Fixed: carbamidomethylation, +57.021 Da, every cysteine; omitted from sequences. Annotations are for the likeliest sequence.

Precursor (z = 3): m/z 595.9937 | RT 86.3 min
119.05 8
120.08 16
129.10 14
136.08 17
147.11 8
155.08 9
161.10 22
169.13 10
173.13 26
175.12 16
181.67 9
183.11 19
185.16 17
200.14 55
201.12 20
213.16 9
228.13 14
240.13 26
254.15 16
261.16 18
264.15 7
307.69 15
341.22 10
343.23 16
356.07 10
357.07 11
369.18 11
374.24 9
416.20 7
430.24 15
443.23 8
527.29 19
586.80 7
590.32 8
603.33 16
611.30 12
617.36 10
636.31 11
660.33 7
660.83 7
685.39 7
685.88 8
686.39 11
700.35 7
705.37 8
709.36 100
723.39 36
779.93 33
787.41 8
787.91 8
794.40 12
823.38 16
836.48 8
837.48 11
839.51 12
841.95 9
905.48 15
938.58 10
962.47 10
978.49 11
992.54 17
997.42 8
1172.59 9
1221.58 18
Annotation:
y1 +K: 147.11
y2 +N: 261.16
y3 +I: 374.24
y13^2: 723.39
y14^2 +L: 779.93
y15^2 +L: 836.48
b2 +NL: 228.13
b3 +L: 341.22
y1-H2O: 129.10
y6-H2O: 685.39
a2: 200.14
p-NH3^3: 590.32
Best match: NLLSQNADKVETVINK (0.90)
Bond coverage: 6 of 15
Protein: Antitoxin Rv0909 (Rv0909, P9WJ07)
Protein positions: 9-24
Protein's organism: Mycobacterium tuberculosis

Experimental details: The material is from Mycobacterium tuberculosis H37Rv. Enzymatic digestion was performed using trypsin. Acquisition was done on Orbitrap Eclipse.